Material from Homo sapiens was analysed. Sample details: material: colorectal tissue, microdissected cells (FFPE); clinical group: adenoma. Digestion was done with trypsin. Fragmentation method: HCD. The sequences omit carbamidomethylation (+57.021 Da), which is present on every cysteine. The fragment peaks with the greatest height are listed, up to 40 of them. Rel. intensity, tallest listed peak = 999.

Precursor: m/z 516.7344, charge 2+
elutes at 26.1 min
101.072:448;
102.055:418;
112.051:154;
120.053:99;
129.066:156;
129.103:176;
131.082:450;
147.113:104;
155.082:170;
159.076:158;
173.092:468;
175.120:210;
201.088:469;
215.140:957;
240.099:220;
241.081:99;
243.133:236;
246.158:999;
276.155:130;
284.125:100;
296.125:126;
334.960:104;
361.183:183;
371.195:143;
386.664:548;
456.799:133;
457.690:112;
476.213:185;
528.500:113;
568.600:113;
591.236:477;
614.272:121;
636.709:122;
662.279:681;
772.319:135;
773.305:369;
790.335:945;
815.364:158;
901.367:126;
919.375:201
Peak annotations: 175.120 y1; 246.158 y2; 361.183 y3; 476.213 y4; 591.236 y5; 296.125 y5²⁺; 662.279 y6; 790.335 y7; 919.375 y8; 243.133 b2; 371.195 b3; 772.319 y7-H2O; 773.305 y7-NH3; 386.664 y7-H2O²⁺; 901.367 y8-H2O; 215.140 a2; 101.072 imm. Q; 102.055 imm. E
Candidate: LEQAN[+0.9840]DDAR (prob. 99%)
Elemental formula: C40H65N13O19
Error: +2.2 ppm
Bonds covered: 8 of 8
Protein match: Trafficking protein particle complex subunit 5 (TRAPPC5, Q8IUR0)
Protein positions: 105-113
Organism: Homo sapiens
Measured neutral mass: 1031.454 Da
Stretches of unproven order: none